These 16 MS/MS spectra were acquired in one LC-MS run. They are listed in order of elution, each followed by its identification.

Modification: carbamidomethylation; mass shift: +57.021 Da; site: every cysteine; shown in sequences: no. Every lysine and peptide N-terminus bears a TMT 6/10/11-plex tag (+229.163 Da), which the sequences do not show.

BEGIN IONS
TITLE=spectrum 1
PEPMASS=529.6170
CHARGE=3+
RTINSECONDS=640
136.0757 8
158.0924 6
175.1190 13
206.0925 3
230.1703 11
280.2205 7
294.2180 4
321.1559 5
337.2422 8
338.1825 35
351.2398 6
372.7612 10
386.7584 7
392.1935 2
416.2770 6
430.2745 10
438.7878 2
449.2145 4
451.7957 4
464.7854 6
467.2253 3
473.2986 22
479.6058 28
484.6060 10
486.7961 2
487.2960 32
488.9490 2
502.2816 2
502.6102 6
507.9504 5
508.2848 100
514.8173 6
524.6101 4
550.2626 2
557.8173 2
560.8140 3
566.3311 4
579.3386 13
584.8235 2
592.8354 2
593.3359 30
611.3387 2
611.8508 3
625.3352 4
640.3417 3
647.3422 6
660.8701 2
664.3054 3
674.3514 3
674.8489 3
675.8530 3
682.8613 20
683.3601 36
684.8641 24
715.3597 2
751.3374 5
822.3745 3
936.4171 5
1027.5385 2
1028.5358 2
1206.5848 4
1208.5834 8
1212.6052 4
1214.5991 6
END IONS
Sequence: KNASNM[Oxidation]EYR
Assignment confidence: confident, 99%
Peak identities: {"175.1190": "y1", "338.1825": "y2", "467.2253": "y3", "294.2180": "b1^2", "351.2398": "b2^2", "386.7584": "b3^2", "430.2745": "b4^2", "487.2960": "b5^2", "560.8140": "b6^2", "625.3352": "b7^2", "158.0924": "y1-NH3", "321.1559": "y2-NH3", "449.2145": "y3-H2O", "550.2626": "y4-CH4SO", "664.3054": "y5-CH4SO", "751.3374": "y6-CH4SO", "822.3745": "y7-CH4SO", "936.4171": "y8-CH4SO", "508.2848": "precursor-CH4SO^3", "136.0757": "imm. Y", "230.1703": "whole tag"}

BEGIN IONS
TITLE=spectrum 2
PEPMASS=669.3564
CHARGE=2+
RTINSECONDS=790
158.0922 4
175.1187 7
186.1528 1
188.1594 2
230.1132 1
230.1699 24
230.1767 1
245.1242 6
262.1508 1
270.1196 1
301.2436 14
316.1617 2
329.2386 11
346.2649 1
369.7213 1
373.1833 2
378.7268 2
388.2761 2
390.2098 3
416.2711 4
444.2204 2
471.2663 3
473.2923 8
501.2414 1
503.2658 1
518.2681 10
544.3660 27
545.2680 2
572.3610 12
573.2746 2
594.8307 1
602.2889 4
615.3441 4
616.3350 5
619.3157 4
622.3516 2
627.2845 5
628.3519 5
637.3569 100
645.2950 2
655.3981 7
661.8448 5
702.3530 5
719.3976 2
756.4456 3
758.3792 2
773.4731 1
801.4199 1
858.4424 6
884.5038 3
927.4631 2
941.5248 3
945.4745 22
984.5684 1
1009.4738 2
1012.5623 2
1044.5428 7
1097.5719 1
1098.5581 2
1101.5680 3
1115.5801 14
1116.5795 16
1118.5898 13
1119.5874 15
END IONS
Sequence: VSGVM[Oxidation]TQGASR
Assignment confidence: confident, 99%
Peak identities: {"175.1187": "y1", "262.1508": "y2", "390.2098": "y4", "518.2681": "y5", "619.3157": "y6", "1009.4738": "y10", "329.2386": "b1", "416.2711": "b2", "473.2923": "b3", "572.3610": "b4", "719.3976": "b5", "158.0922": "y1-NH3", "245.1242": "y2-NH3", "316.1617": "y3-NH3", "373.1833": "y4-NH3", "501.2414": "y5-NH3", "602.2889": "y6-NH3", "702.3530": "y7-CH4SO", "801.4199": "y8-CH4SO", "858.4424": "y9-CH4SO", "945.4745": "y10-CH4SO", "655.3981": "b5-CH4SO", "756.4456": "b6-CH4SO", "884.5038": "b7-CH4SO", "941.5248": "b8-CH4SO", "1012.5623": "b9-CH4SO", "301.2436": "a1", "388.2761": "a2", "544.3660": "a4", "637.3569": "precursor-CH4SO^2", "230.1699": "whole tag"}

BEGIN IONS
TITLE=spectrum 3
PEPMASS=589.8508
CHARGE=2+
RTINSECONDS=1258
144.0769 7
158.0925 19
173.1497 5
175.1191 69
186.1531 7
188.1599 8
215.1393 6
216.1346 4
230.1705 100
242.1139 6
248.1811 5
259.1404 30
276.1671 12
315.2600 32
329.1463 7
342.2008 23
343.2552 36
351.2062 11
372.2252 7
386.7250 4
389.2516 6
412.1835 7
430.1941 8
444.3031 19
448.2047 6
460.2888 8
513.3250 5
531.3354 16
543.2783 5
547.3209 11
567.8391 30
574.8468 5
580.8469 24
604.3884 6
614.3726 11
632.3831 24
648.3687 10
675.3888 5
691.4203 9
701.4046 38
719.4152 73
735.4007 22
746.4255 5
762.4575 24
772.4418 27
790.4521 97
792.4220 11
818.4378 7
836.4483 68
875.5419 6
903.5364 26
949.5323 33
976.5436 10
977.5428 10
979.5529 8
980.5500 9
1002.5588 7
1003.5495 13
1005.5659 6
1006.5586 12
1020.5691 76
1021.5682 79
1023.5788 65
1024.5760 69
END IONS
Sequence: LTSTSAITR
Assignment confidence: confident, 99%
Peak identities: {"175.1191": "y1", "276.1671": "y2", "389.2516": "y3", "460.2888": "y4", "547.3209": "y5", "648.3687": "y6", "735.4007": "y7", "836.4483": "y8", "343.2552": "b1", "444.3031": "b2", "531.3354": "b3", "632.3831": "b4", "719.4152": "b5", "790.4521": "b6", "903.5364": "b7", "158.0925": "y1-NH3", "259.1404": "y2-NH3", "372.2252": "y3-NH3", "818.4378": "y8-H2O", "513.3250": "b3-H2O", "614.3726": "b4-H2O", "701.4046": "b5-H2O", "772.4418": "b6-H2O", "315.2600": "a1", "604.3884": "a4", "691.4203": "a5", "762.4575": "a6", "875.5419": "a7", "580.8469": "precursor-H2O^2", "215.1393": "int. IT", "230.1705": "whole tag"}

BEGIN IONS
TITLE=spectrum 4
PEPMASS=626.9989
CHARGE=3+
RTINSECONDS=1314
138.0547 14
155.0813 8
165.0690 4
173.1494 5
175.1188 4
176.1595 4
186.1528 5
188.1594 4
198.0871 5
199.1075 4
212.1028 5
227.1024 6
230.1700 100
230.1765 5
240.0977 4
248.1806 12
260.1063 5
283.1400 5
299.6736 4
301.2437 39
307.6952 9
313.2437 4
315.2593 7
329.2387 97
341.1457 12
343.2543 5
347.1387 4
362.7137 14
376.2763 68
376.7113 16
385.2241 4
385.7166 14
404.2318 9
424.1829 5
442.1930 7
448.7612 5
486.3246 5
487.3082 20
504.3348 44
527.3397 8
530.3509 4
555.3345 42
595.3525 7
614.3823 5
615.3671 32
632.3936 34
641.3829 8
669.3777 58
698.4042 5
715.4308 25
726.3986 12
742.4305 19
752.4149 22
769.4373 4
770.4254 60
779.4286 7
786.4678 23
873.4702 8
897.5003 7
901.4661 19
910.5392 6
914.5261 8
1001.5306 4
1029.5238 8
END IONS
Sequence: VPENTMQAM[Oxidation]QQK
Assignment confidence: confident, 99%
Peak identities: {"376.2763": "y1", "504.3348": "y2", "632.3936": "y3", "779.4286": "y4", "329.2387": "b1", "555.3345": "b3", "669.3777": "b4", "770.4254": "b5", "901.4661": "b6", "1029.5238": "b7", "486.3246": "y2-H2O", "487.3082": "y2-NH3", "614.3823": "y3-H2O", "615.3671": "y3-NH3", "715.4308": "y4-CH4SO", "786.4678": "y5-CH4SO", "914.5261": "y6-CH4SO", "752.4149": "b5-H2O", "301.2437": "a1", "527.3397": "a3", "641.3829": "a4", "742.4305": "a5", "873.4702": "a6", "1001.5306": "a7", "199.1075": "int. PE-CO", "227.1024": "int. PE", "260.1063": "int. MQ", "341.1457": "int. PEN", "347.1387": "int. NTM", "442.1930": "int. PENT", "230.1700": "whole tag"}

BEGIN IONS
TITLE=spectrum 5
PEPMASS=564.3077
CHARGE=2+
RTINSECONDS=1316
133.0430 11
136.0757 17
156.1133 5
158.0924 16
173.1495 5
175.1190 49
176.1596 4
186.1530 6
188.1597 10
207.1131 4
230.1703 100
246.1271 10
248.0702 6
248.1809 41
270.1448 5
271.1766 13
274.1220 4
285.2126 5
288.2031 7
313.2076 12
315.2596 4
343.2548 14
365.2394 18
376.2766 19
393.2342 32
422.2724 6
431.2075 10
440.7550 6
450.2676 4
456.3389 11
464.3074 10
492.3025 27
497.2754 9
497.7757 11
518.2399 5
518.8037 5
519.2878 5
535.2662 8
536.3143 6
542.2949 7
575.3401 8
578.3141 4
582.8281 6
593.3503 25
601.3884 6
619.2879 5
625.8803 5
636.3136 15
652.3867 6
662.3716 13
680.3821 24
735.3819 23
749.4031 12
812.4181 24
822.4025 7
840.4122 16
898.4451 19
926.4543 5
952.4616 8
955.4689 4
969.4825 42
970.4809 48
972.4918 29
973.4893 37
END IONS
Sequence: YVTSCLR
Assignment confidence: confident, 99%
Peak identities: {"175.1190": "y1", "288.2031": "y2", "535.2662": "y4", "636.3136": "y5", "735.3819": "y6", "393.2342": "b1", "492.3025": "b2", "593.3503": "b3", "680.3821": "b4", "840.4122": "b5", "158.0924": "y1-NH3", "271.1766": "y2-NH3", "431.2075": "y3-NH3", "518.2399": "y4-NH3", "619.2879": "y5-NH3", "575.3401": "b3-H2O", "662.3716": "b4-H2O", "822.4025": "b5-H2O", "365.2394": "a1", "464.3074": "a2", "652.3867": "a4", "812.4181": "a5", "133.0430": "imm. C(cam)", "136.0757": "imm. Y", "230.1703": "whole tag"}

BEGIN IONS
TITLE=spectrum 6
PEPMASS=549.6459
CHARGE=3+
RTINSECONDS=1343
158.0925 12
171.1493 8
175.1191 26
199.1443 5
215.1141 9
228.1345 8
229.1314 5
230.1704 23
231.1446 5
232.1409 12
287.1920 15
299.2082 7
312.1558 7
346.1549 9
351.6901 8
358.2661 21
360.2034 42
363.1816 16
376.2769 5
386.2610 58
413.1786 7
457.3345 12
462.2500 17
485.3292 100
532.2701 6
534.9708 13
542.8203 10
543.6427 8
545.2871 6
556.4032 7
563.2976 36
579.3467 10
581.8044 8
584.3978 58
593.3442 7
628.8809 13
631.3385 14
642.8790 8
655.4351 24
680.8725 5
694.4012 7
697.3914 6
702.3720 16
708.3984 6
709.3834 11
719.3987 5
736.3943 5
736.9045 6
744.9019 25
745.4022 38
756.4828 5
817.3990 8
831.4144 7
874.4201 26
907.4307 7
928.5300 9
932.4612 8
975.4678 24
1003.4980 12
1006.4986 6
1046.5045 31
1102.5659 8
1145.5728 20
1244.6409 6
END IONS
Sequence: GVVVATGDRTVMGR
Assignment confidence: confident, 99%
Peak identities: {"175.1191": "y1", "232.1409": "y2", "363.1816": "y3", "462.2500": "y4", "563.2976": "y5", "719.3987": "y6", "360.2034": "y6^2", "532.2701": "y10^2", "581.8044": "y11^2", "631.3385": "y12^2", "680.8725": "y13^2", "287.1920": "b1", "386.2610": "b2", "485.3292": "b3", "584.3978": "b4", "655.4351": "b5", "756.4828": "b6", "928.5300": "b8", "542.8203": "b9^2", "593.3442": "b10^2", "642.8790": "b11^2", "708.3984": "b12^2", "736.9045": "b13^2", "158.0925": "y1-NH3", "215.1141": "y2-NH3", "346.1549": "y3-NH3", "545.2871": "y5-H2O", "702.3720": "y6-NH3", "351.6901": "y6-NH3^2", "817.3990": "y7-NH3", "874.4201": "y8-NH3", "975.4678": "y9-NH3", "1046.5045": "y10-NH3", "1145.5728": "y11-NH3", "1244.6409": "y12-NH3", "358.2661": "a2", "457.3345": "a3", "556.4032": "a4", "543.6427": "precursor-H2O^3", "171.1493": "int. VV-CO", "199.1443": "int. VV", "230.1704": "whole tag"}

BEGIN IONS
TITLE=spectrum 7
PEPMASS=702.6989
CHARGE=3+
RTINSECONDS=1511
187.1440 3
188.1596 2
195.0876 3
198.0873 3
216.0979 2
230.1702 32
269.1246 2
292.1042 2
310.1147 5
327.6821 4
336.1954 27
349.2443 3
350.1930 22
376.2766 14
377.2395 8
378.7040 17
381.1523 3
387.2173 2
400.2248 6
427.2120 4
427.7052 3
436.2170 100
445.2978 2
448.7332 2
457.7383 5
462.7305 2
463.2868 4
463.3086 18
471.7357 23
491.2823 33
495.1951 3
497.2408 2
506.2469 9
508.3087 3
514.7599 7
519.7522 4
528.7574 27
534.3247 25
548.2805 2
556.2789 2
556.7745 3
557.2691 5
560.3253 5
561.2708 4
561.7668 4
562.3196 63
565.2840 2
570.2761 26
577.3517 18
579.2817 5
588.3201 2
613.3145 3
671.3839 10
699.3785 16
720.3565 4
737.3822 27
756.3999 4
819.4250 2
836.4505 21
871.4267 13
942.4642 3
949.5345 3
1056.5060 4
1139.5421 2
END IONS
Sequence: FNAHGDANTIVCNSK
Assignment confidence: confident, 99%
Peak identities: {"376.2766": "y1", "463.3086": "y2", "577.3517": "y3", "737.3822": "y4", "836.4505": "y5", "949.5345": "y6", "377.2395": "b1", "491.2823": "b2", "562.3196": "b3", "699.3785": "b4", "350.1930": "b4^2", "756.3999": "b5", "378.7040": "b5^2", "871.4267": "b6", "436.2170": "b6^2", "942.4642": "b7", "471.7357": "b7^2", "1056.5060": "b8", "528.7574": "b8^2", "579.2817": "b9^2", "445.2978": "y2-H2O", "560.3253": "y3-NH3", "720.3565": "y4-NH3", "819.4250": "y5-NH3", "427.2120": "b6-H2O^2", "427.7052": "b6-NH3^2", "462.7305": "b7-H2O^2", "519.7522": "b8-H2O^2", "1139.5421": "b9-H2O", "570.2761": "b9-H2O^2", "349.2443": "a1", "463.2868": "a2", "534.3247": "a3", "671.3839": "a4", "195.0876": "int. HG", "198.0873": "int. NT-H2O", "216.0979": "int. NT", "310.1147": "int. HGD", "381.1523": "int. AHGD", "230.1702": "whole tag"}

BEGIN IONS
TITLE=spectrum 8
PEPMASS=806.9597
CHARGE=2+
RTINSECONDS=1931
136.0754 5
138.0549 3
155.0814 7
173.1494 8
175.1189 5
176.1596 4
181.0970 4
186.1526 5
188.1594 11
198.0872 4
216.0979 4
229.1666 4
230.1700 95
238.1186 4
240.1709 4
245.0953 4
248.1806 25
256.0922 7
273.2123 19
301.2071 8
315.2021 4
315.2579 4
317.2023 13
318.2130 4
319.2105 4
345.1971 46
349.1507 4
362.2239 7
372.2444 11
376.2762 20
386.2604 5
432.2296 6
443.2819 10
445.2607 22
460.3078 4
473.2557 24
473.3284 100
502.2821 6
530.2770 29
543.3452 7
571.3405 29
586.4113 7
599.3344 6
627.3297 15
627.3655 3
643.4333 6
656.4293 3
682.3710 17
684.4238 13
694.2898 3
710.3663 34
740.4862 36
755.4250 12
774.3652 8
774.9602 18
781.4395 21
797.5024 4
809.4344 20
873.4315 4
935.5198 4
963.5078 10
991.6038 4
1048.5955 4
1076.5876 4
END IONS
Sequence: DQGPM[Oxidation]VPGLPK
Assignment confidence: confident, 99%
Peak identities: {"376.2762": "y1", "473.3284": "y2", "586.4113": "y3", "643.4333": "y4", "740.4862": "y5", "345.1971": "b1", "473.2557": "b2", "530.2770": "b3", "627.3297": "b4", "774.3652": "b5", "873.4315": "b6", "710.3663": "b5-CH4SO", "809.4344": "b6-CH4SO", "963.5078": "b8-CH4SO", "1076.5876": "b9-CH4SO", "317.2023": "a1", "445.2607": "a2", "502.2821": "a3", "599.3344": "a4", "774.9602": "precursor-CH4SO^2", "230.1700": "whole tag"}

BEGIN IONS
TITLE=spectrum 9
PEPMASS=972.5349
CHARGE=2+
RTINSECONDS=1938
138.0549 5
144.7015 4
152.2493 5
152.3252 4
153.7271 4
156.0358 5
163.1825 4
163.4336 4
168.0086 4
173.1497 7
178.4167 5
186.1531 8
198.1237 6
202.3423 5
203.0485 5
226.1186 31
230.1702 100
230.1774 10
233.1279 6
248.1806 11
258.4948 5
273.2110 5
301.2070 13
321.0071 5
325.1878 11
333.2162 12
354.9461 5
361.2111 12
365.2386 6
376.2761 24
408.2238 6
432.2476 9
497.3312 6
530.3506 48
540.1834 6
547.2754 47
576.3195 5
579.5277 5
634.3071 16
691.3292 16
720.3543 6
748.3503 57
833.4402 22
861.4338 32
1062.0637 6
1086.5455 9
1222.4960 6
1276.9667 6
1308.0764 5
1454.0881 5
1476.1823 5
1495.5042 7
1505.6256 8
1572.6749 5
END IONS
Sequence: MADSGGLPQVTQPGK
Assignment confidence: confident, 99%
Peak identities: {"376.2761": "y1", "530.3506": "y3", "361.2111": "b1", "432.2476": "b2", "547.2754": "b3", "634.3071": "b4", "691.3292": "b5", "748.3503": "b6", "861.4338": "b7", "1086.5455": "b9", "333.2162": "a1", "720.3543": "a6", "833.4402": "a7", "198.1237": "int. PQ-CO", "226.1186": "int. PQ", "325.1878": "int. PQV", "230.1702": "whole tag"}

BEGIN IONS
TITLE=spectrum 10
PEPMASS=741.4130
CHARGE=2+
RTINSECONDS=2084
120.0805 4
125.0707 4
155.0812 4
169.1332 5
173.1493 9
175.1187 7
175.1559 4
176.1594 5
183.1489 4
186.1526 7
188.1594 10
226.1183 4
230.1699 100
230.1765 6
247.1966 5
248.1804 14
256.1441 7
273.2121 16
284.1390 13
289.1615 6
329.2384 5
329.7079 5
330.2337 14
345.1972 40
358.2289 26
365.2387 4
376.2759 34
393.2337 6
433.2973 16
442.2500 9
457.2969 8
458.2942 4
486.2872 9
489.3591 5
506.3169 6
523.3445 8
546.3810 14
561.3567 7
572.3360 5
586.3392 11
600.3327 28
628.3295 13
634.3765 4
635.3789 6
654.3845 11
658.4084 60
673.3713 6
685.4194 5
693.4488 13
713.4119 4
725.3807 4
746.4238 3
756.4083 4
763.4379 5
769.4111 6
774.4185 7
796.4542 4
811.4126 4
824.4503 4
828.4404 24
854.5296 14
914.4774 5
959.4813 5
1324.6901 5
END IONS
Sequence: QQNLDMFK
Assignment confidence: confident, 99%
Peak identities: {"376.2759": "y1", "523.3445": "y2", "654.3845": "y3", "769.4111": "y4", "358.2289": "b1", "486.2872": "b2", "600.3327": "b3", "713.4119": "b4", "828.4404": "b5", "959.4813": "b6", "506.3169": "y2-NH3", "811.4126": "b5-NH3", "330.2337": "a1", "458.2942": "a2", "572.3360": "a3", "685.4194": "a4", "120.0805": "imm. F", "230.1699": "whole tag"}
Apparently also in the isolation window: DPWPVPQGK (2+, m/z 741.43): y2 433.2973, b2 442.2500, y3 561.3567, b3 628.3295, y4 658.4084, b4 725.3807, b5 824.4503, y6 854.5296

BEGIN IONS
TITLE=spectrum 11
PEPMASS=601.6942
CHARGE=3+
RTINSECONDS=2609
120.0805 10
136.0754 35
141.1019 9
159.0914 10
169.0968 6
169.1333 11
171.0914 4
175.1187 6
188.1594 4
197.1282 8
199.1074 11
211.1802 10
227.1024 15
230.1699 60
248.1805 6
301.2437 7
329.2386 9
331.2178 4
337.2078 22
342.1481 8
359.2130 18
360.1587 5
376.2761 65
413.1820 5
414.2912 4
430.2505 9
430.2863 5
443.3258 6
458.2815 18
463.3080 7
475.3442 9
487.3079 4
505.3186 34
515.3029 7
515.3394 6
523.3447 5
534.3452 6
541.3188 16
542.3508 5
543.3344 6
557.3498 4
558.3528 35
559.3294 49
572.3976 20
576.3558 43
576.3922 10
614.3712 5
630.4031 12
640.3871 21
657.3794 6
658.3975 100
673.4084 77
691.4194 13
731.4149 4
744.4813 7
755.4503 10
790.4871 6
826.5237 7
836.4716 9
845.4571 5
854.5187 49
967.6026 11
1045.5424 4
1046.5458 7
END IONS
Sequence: EVTVPVLYPAEK
Assignment confidence: confident, 99%
Peak identities: {"376.2761": "y1", "505.3186": "y2", "576.3558": "y3", "673.4084": "y4", "337.2078": "y4^2", "836.4716": "y5", "359.2130": "b1", "458.2815": "b2", "559.3294": "b3", "658.3975": "b4", "755.4503": "b5", "854.5187": "b6", "967.6026": "b7", "487.3079": "y2-H2O", "541.3188": "b3-H2O", "640.3871": "b4-H2O", "331.2178": "a1", "430.2863": "a2", "630.4031": "a4", "826.5237": "a6", "141.1019": "int. PA-CO", "169.0968": "int. PA", "169.1333": "int. VP-CO", "197.1282": "int. VP", "136.0754": "imm. Y", "230.1699": "whole tag"}

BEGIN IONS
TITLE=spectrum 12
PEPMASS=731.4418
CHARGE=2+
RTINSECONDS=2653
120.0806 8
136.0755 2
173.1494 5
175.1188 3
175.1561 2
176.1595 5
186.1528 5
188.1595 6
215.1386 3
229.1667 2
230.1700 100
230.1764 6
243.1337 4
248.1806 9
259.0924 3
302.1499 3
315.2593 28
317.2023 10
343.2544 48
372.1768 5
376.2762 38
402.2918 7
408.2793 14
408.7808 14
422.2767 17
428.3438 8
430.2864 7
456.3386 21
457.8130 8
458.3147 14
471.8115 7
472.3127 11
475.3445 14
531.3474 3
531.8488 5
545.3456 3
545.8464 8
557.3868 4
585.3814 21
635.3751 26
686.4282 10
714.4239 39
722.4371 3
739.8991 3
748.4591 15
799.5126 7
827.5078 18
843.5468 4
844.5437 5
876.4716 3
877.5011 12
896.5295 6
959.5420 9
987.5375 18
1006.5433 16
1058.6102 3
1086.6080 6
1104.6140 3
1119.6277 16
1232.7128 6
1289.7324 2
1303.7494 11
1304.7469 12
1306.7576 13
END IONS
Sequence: LIEELCVK
Assignment confidence: confident, 99%
Peak identities: {"376.2762": "y1", "475.3445": "y2", "635.3751": "y3", "748.4591": "y4", "877.5011": "y5", "1006.5433": "y6", "1119.6277": "y7", "343.2544": "b1", "456.3386": "b2", "585.3814": "b3", "714.4239": "b4", "827.5078": "b5", "987.5375": "b6", "1086.6080": "b7", "458.3147": "y2-NH3", "315.2593": "a1", "428.3438": "a2", "557.3868": "a3", "686.4282": "a4", "799.5126": "a5", "959.5420": "a6", "1058.6102": "a7", "722.4371": "precursor-H2O^2", "215.1386": "int. IE-CO", "243.1337": "int. IE", "259.0924": "int. EE", "372.1768": "int. IEE", "230.1700": "whole tag"}

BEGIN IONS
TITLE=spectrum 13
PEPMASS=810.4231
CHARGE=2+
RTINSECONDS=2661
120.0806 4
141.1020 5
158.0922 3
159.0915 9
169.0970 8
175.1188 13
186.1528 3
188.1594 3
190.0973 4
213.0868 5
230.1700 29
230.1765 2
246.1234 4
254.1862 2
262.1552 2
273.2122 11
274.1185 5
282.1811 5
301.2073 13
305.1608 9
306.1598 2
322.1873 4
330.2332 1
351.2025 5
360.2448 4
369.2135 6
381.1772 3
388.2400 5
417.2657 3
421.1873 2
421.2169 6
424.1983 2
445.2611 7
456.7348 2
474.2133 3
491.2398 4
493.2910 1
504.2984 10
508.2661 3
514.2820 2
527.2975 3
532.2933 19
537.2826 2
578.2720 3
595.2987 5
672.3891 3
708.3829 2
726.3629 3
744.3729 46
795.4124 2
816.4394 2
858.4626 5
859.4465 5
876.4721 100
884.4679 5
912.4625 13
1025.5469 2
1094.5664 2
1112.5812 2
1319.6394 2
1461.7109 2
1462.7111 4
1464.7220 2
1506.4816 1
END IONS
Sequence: ASGSPDPAISWFR
Assignment confidence: confident, 99%
Peak identities: {"175.1188": "y1", "322.1873": "y2", "508.2661": "y3", "595.2987": "y4", "708.3829": "y5", "876.4721": "y7", "1319.6394": "y12", "301.2073": "b1", "388.2400": "b2", "445.2611": "b3", "532.2933": "b4", "744.3729": "b6", "912.4625": "b8", "1025.5469": "b9", "1112.5812": "b10", "158.0922": "y1-NH3", "305.1608": "y2-NH3", "491.2398": "y3-NH3", "578.2720": "y4-NH3", "858.4626": "y7-H2O", "859.4465": "y7-NH3", "514.2820": "b4-H2O", "726.3629": "b6-H2O", "1094.5664": "b10-H2O", "273.2122": "a1", "360.2448": "a2", "417.2657": "a3", "504.2984": "a4", "884.4679": "a8", "141.1020": "int. PA-CO", "169.0970": "int. PA", "213.0868": "int. PD", "246.1234": "int. SW-CO", "274.1185": "int. SW", "282.1811": "int. PAI", "369.2135": "int. PAIS", "381.1772": "int. PDPA", "421.1873": "int. SWF", "120.0806": "imm. F", "159.0915": "imm. W", "230.1700": "whole tag"}

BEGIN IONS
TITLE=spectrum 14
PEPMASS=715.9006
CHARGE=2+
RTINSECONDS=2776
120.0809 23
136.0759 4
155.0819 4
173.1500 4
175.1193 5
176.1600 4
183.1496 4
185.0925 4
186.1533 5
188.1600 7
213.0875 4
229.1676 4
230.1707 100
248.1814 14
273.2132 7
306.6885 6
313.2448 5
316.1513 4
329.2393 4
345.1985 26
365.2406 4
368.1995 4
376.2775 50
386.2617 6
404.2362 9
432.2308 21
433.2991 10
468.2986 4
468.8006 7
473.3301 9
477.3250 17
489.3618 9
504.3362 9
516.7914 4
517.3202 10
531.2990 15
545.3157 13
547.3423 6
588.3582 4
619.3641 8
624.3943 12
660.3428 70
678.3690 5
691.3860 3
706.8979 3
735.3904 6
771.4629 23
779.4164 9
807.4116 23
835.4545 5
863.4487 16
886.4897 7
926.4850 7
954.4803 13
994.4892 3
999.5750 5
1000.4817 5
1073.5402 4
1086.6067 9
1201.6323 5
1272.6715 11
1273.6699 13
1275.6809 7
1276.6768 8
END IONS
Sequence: DSLDFFTK
Assignment confidence: confident, 99%
Peak identities: {"376.2775": "y1", "477.3250": "y2", "624.3943": "y3", "771.4629": "y4", "886.4897": "y5", "999.5750": "y6", "1086.6067": "y7", "345.1985": "b1", "432.2308": "b2", "545.3157": "b3", "660.3428": "b4", "807.4116": "b5", "954.4803": "b6", "404.2362": "a2", "517.3202": "a3", "779.4164": "a5", "926.4850": "a6", "706.8979": "precursor-H2O^2", "316.1513": "int. SLD", "120.0809": "imm. F", "230.1707": "whole tag"}

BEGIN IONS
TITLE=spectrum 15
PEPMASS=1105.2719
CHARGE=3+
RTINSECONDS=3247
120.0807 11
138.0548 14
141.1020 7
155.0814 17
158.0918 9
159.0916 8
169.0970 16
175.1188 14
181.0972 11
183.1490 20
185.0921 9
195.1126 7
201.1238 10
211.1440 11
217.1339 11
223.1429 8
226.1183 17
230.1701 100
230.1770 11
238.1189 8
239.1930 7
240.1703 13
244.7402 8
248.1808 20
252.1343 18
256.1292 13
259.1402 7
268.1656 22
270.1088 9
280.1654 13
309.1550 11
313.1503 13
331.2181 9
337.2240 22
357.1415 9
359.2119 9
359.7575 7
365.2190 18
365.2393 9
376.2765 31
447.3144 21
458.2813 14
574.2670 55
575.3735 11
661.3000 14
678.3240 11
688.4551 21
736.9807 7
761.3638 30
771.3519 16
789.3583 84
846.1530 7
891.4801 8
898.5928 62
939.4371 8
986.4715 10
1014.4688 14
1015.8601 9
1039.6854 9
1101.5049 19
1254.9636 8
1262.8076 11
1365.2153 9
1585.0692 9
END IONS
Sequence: DGGDSQPQSPAVLSPTVEGPPGIPLLQAK
Assignment confidence: probable, 90%
Peak identities: {"376.2765": "y1", "447.3144": "y2", "575.3735": "y3", "688.4551": "y4", "898.5928": "y6", "1262.8076": "y10", "574.2670": "b4", "661.3000": "b5", "789.3583": "b6", "1014.4688": "b8", "1101.5049": "b9", "771.3519": "b6-H2O", "761.3638": "a6", "986.4715": "a8", "238.1189": "int. SPA-H2O", "252.1343": "int. GPP", "256.1292": "int. SPA", "268.1656": "int. PAV", "309.1550": "int. GPPG", "313.1503": "int. SQP", "365.2190": "int. PPGI", "230.1701": "whole tag"}

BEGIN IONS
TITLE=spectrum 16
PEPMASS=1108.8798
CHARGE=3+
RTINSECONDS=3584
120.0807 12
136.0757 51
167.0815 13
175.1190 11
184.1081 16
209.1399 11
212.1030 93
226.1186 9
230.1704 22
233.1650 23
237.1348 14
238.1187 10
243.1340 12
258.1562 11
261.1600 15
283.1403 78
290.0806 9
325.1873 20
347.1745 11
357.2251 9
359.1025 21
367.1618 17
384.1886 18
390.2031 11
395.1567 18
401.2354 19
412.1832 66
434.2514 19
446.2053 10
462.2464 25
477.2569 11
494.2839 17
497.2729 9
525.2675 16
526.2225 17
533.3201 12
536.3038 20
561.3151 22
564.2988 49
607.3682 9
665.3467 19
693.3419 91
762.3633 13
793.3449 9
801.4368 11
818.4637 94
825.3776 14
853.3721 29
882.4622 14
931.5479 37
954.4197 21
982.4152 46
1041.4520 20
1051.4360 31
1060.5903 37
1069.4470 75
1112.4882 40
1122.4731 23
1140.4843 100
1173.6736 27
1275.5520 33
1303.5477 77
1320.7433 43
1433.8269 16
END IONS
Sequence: GGGYECESAYPNAELIFLEIPNIHVM[Oxidation]R
Assignment confidence: probable, 90%
Peak identities: {"175.1190": "y1", "882.4622": "y7", "401.2354": "b3", "564.2988": "b4", "693.3419": "b5", "853.3721": "b6", "982.4152": "b7", "1069.4470": "b8", "1140.4843": "b9", "1303.5477": "b10", "258.1562": "y2-CH4SO", "357.2251": "y3-CH4SO", "494.2839": "y4-CH4SO", "607.3682": "y5-CH4SO", "818.4637": "y7-CH4SO", "931.5479": "y8-CH4SO", "1060.5903": "y9-CH4SO", "1173.6736": "y10-CH4SO", "1320.7433": "y11-CH4SO", "1433.8269": "y12-CH4SO", "1051.4360": "b8-H2O", "1122.4731": "b9-H2O", "536.3038": "a4", "665.3467": "a5", "825.3776": "a6", "954.4197": "a7", "1041.4520": "a8", "1112.4882": "a9", "1275.5520": "a10", "283.1403": "int. PNA", "325.1873": "int. IPN", "390.2031": "int. FLE", "412.1832": "int. PNAE", "446.2053": "int. AYPN", "462.2464": "int. PNIH", "525.2675": "int. PNAEL", "561.3151": "int. PNIHV", "120.0807": "imm. F", "136.0757": "imm. Y", "230.1704": "whole tag"}

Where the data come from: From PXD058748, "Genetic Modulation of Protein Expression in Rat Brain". The sample originates from Rattus norvegicus. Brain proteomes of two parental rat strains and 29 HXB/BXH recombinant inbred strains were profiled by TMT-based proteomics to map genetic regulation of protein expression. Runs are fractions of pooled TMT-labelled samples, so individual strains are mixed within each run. Sample conditions: material: whole brain. The digestion used trypsin. Instrument used: Orbitrap Fusion. Fragmentation used: HCD.